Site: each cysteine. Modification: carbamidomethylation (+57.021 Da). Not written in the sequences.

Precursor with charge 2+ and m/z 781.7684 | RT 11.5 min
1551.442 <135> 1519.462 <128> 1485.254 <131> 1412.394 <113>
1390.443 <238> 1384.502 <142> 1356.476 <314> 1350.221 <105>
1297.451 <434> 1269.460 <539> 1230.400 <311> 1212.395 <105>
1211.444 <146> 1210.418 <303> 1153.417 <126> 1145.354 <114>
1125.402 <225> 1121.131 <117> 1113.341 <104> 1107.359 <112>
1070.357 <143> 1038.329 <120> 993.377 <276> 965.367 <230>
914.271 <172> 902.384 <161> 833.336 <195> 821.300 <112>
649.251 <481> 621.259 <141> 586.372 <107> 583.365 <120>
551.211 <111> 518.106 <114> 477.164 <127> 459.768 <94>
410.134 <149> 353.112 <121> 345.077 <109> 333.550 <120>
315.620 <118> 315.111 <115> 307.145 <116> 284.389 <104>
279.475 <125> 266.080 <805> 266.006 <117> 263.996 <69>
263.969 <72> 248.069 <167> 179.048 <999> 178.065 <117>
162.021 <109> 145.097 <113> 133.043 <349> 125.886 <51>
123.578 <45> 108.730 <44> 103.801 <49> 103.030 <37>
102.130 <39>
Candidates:
1. ATCCRPSCCGSSC, probability 0.99
Formula: C54H91N21O23S5 | Error: +1.4 ppm | Bond coverage: 9 of 12 | Residues whose order the peaks leave open: A1-T2, C4-R5, P6-S7
Peak labels: immonium C(cam) (133.043); a2 (145.097); y1 (179.048); y2-H2O (248.069); y2 (266.080); b3-H2O (315.111); y3 (353.112); y4 (410.134); a5 (621.259); b5 (649.251); b7 (833.336); y8 (914.271); b8 (993.377); a9 (1125.402); b9 (1153.417); b10 (1210.418); y10-H2O (1212.395); y10 (1230.400); a11 (1269.460); b11 (1297.451); b12 (1384.502); y11 (1390.443)

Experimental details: Sample conditions: run type: standard. Spectra were acquired by HCD fragmentation. No biological sample was used; the peptides were synthesised.